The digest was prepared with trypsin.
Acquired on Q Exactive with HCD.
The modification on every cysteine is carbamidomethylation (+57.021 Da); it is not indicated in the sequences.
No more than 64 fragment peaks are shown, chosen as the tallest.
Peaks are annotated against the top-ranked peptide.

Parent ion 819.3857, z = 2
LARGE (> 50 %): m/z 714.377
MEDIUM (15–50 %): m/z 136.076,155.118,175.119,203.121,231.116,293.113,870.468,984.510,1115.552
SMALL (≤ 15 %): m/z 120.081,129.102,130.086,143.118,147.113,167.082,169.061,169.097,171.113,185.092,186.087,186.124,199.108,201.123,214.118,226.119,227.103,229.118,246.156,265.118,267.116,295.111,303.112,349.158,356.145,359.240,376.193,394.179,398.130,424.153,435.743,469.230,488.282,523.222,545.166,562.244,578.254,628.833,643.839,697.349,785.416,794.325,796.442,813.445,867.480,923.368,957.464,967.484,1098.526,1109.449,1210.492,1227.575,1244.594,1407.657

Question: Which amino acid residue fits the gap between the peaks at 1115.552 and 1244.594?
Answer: The peaks are 129.042 apart, matching glutamate (E) with residue mass 129.043.

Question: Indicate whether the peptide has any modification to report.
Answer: Nope.

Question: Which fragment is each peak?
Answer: 175.119 = y1 +R | 246.156 = y2 +A | 359.240 = y3 +L | 488.282 = y4 +E | 714.377 = y6 +PE | 813.445 = y7 +V | 870.468 = y8 +G | 984.510 = y9 +N | 1115.552 = y10 +M | 1244.594 = y11 +E | 1407.657 = y12 +Y | 231.116 = b2 +VM | 394.179 = b3 +Y | 523.222 = b4 +E | 697.349 = y6-NH3 | 967.484 = y9-NH3 | 1098.526 = y10-NH3 | 1227.575 = y11-NH3 | 203.121 = a2 | 199.108 = PE-CO internal | 227.103 = PE internal | 265.118 = YE-CO internal | 267.116 = MY-CO internal | 293.113 = YE internal | 295.111 = MY internal | 303.112 = MNG internal | 356.145 = PEE internal | 424.153 = MYE internal | 469.230 = PEEL internal | 136.076 = imm Y

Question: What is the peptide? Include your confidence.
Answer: VMYEMNGVPEELAR (confidence 0.99)

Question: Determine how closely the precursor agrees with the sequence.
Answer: The calculated m/z comes out at 819.3867, for an error of -1.3 ppm.

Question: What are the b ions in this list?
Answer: b2, b3 and b4.